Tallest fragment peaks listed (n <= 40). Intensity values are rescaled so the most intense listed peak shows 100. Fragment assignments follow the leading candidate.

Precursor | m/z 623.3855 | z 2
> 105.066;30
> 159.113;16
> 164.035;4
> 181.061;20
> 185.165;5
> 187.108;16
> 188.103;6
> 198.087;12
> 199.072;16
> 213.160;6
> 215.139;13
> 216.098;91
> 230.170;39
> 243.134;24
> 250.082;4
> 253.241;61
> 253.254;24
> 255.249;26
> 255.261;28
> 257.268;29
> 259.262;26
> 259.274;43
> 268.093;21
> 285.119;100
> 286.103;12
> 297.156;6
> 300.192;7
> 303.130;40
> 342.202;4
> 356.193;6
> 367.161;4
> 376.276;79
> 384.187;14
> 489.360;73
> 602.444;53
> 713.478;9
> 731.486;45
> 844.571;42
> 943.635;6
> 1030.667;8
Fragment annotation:
376.276	y1 +K[TMT6plex]
489.360	y2 +L
602.444	y3 +L
731.486	y4 +E
844.571	y5 +L
943.635	y6 +V
1030.667	y7 +S
216.098	b2 +SQ
303.130	b3 +S
713.478	y4-18
198.087	b2-18
199.072	b2-17
285.119	b3-18
286.103	b3-17
384.187	b4-18
188.103	a2
159.113	internal SV-28
185.165	internal VL-28
187.108	internal SV
213.160	internal VL
215.139	internal LE-28
243.134	internal LE
300.192	internal SVL
342.202	internal VLE
230.170	intact tag
ID: SQSVLELLK[TMT6plex] (very high, 99%)
Elemental formula: C53[13C]4H101N12[15N]O17
Share of listed intensity explained: 69%
Bonds covered: 7 of 8
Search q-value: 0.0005
Species: Mytilus galloprovincialis
Observed mass: 1244.756 Da
Residues whose order the peaks leave open: S1-Q2

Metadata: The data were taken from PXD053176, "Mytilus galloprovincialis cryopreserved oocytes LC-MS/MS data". The sample derives from Mytilus galloprovincialis. Digestion enzyme: trypsin. Mass spectrometer used: LTQ Orbitrap Elite.